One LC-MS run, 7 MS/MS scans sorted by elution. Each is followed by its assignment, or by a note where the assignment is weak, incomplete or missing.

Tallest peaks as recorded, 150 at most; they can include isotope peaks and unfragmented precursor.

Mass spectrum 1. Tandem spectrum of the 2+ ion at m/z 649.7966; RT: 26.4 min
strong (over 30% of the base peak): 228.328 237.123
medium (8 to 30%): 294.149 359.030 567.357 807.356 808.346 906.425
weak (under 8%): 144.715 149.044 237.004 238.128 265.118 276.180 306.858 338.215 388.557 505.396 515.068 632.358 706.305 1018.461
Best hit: TYQVTTDNNDK
ID confidence: 90%
Precursor error: +0.0 ppm
Neutral mass: 1297.579 Da
Stretches of unproven order: T1-Y2, T6-K11
What each peak is: a(2) = 237.123 | a(2) isotope = 238.128 | b(2) = 265.118 | y(6) = 706.305 | y(7) = 807.356 | y(8) = 906.425

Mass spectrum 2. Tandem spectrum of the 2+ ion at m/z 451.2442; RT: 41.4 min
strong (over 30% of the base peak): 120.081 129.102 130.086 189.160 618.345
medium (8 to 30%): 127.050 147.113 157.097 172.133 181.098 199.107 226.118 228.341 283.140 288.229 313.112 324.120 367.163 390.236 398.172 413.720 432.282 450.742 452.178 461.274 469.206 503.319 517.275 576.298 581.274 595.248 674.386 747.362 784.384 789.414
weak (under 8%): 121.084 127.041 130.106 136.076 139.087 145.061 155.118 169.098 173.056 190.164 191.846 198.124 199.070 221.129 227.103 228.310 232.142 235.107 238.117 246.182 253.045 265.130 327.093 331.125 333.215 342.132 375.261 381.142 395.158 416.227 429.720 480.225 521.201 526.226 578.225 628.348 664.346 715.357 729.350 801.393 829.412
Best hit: DGLC[Carbamidomethyl]LPVK
ID confidence: 80%
Neutral mass: 900.474 Da
What each peak is: y(1)-H2O = 129.102 | y(1)-NH3 = 130.086 | y(1)-H2O isotope = 130.106 | a(2) = 145.061 | y(1) = 147.113 | b(2) = 173.056 | y(2) = 246.182
Probable second peptide in the scan: GVGNDAGSVK, 2+, precursor 452.23. Ions: b(2) = 157.097 | y(3) = 333.215 | y(4) = 390.236 | y(5) = 461.274 | y(6) = 576.298 | y(8) = 747.362

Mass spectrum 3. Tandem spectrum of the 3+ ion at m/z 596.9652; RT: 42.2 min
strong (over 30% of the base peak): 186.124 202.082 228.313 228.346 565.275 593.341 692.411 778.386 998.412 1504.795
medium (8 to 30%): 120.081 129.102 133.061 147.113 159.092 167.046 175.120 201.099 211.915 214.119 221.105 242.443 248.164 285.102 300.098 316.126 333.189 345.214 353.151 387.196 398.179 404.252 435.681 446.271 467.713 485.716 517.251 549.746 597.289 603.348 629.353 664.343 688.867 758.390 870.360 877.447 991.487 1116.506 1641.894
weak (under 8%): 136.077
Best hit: M[Oxidation]HQERGDQVVFITGR
ID confidence: 99%
Precursor error: +0.0 ppm
Neutral mass: 1787.874 Da
Stretches of unproven order: M1-H2, E4-D7, T13-G14
What each peak is: F immonium = 120.081 | y(1) = 175.120 | b(2)-CH4SO = 221.105 | b(2) = 285.102 | y(3) = 333.189 | b(7)^2 = 435.681 | y(4) = 446.271 | y(5) = 593.341 | y(12)^2 = 688.867 | y(6) = 692.411 | b(7) = 870.360 | b(8) = 998.412 | y(13) = 1504.795

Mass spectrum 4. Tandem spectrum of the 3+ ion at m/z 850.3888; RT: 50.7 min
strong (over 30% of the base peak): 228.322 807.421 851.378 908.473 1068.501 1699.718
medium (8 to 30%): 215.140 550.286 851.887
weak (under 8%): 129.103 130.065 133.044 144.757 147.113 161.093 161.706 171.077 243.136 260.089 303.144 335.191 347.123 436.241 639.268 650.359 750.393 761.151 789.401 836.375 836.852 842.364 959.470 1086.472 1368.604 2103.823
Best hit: EISTNSTSTTSSGDIC[Carbamidomethyl]TGTVNTSTK
ID confidence: 90%
Precursor error: -0.0 ppm
Neutral mass: 2548.145 Da
Stretches of unproven order: E1-I2, S3-D14, T19-V20, S23-T24
What each peak is: y(1)-H2O = 129.103 | C(cam) immonium = 133.044 | y(1) = 147.113 | a(2) = 215.140 | b(2) = 243.136 | internal SGD = 260.089 | y(3) = 335.191 | internal SSGD = 347.123 | y(4) = 436.241 | y(5) = 550.286 | y(7) = 750.393 | y(8)-H2O = 789.401 | y(8) = 807.421 | y(9) = 908.473 | y(10) = 1068.501 | b(14) = 1368.604

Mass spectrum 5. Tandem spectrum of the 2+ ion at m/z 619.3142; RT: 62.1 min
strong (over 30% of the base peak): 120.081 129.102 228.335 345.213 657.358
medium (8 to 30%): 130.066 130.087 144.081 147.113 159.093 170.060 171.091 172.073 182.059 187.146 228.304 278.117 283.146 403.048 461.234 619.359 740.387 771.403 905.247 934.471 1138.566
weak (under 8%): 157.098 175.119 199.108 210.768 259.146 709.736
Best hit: VGFYNPVANEK
ID confidence: 99%
Precursor error: -0.0 ppm
Neutral mass: 1236.614 Da
Stretches of unproven order: P6-V7, A8-E10
What each peak is: F immonium = 120.081 | a(2) = 129.102 | y(1)-NH3 = 130.087 | y(1) = 147.113 | b(2) = 157.098 | internal YN = 278.117 | y(4) = 461.234 | y(6) = 657.358 | y(7) = 771.403 | y(8) = 934.471 | y(10) = 1138.566

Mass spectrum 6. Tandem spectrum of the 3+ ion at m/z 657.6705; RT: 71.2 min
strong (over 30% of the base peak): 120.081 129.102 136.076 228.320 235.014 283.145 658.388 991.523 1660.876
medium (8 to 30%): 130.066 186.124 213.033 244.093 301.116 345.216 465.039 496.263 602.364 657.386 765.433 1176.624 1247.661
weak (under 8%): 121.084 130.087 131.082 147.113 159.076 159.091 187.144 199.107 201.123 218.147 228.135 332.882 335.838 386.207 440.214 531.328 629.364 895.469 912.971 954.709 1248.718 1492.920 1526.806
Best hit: FYGENLAGKPEYASVIGR
ID confidence: 90%
Precursor error: -0.1 ppm
Neutral mass: 1969.990 Da
Stretches of unproven order: F1-Y2, G3-L6, G8-K9, P10-E11, S14-R18
What each peak is: F immonium = 120.081 | F immonium isotope = 121.084 | internal AS-CO = 131.082 | Y immonium = 136.076 | internal AS = 159.076 | internal GK = 186.124 | internal NL = 228.135 | internal EN = 244.093 | a(2) = 283.145 | internal GEN = 301.116 | y(9)^2 = 496.263 | y(5) = 531.328 | y(6) = 602.364 | y(7) = 765.433 | y(9) = 991.523 | y(11) = 1176.624 | y(12) = 1247.661 | y(16) = 1660.876

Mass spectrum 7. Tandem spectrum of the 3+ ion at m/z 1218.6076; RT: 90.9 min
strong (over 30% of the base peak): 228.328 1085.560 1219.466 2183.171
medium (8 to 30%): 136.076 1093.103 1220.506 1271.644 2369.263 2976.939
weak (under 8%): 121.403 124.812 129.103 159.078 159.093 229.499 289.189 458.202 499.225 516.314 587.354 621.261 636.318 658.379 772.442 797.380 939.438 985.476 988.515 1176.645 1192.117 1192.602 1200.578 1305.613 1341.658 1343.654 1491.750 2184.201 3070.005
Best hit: VSEGLSLAGGVKSALTEYYASNNAWPTDNAAAGVAAK
ID confidence: 60%
Neutral mass: 3652.801 Da
What each peak is: y(1)-H2O = 129.103 | Y immonium = 136.076 | W immonium = 159.093 | y(3) = 289.189 | y(6) = 516.314 | y(7) = 587.354 | y(13)^2 = 636.318 | y(8) = 658.379 | y(9) = 772.442 | y(11) = 988.515 | y(12) = 1085.560 | b(24)^2 = 1192.117 | y(13) = 1271.644

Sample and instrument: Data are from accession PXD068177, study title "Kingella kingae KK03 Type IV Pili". The sample was obtained from Kingella kingae PYKK081. Proteomic identification of proteins in purified type IV pili from wild-type Kingella kingae strain KK03, used to find the minor pilins that make up the pilus. A single pilus preparation was analysed; the rest of the study used genetics, adherence, motility and transformation assays. Recorded for this sample: strain: KK03; genotype: wild type; material: purified type IV pili; medium: chocolate agar. Cleavage enzyme: trypsin. Spectrometer: Orbitrap Exploris 480.